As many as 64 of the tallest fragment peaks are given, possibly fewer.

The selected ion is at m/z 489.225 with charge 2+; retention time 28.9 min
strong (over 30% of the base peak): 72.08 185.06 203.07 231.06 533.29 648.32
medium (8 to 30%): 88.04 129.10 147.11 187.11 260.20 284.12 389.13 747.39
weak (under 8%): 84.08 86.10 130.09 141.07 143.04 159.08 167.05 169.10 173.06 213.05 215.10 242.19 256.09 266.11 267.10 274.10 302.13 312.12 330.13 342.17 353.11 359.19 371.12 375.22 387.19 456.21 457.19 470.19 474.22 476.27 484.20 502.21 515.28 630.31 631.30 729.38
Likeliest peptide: DDVN[Deamidated]GTDLK, firm, 99%
Molecular formula: C39H64N10O19
Explained intensity: 85%
Precursor neutral mass: 976.435 Da
Peak labels: 72.08 = imm(V); 648.32 = y6; 231.06 = b2; 533.29 = y5; 203.07 = a2; 260.20 = y2; 747.39 = y7; 389.13 = internal N[Deamidated]GTD; 88.04 = a1; 147.11 = y1; 187.11 = internal DV-CO; 129.10 = y1-H2O; 375.22 = y3; 274.10 = internal N[Deamidated]GT; 215.10 = internal DV; 630.31 = y6-H2O; 256.09 = internal N[Deamidated]GT-H2O; 515.28 = y5-H2O; 130.09 = y1-NH3; 330.13 = b3; 159.08 = internal GT; 86.10 = imm(L/I); 84.08 = imm(K-NH3); 476.27 = y4; 302.13 = a3; 242.19 = y2-H2O; 631.30 = y6-NH3; 312.12 = b3-H2O; 729.38 = y7-H2O; 173.06 = internal N[Deamidated]G; 141.07 = internal GT-H2O; 387.19 = internal GTDL; 213.05 = b2-H2O

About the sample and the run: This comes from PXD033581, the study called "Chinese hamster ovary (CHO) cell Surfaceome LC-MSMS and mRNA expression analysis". Source species: Cricetulus griseus. Cell surface glycans oxidised with periodate, labelled with biocytin hydrazide; lysis, trypsin digestion, streptavidin capture of glycopeptides, PNGaseF release; nano-LC-ESI-MS/MS on Q Exactive HF-X. Sample details: strain: CHO cells; material: cells; extract: cell surface capture N-glycopeptides (biotin hydrazide, streptavidin, PNGaseF release). Proteolysis was carried out with trypsin. The data come from Q Exactive HF-X.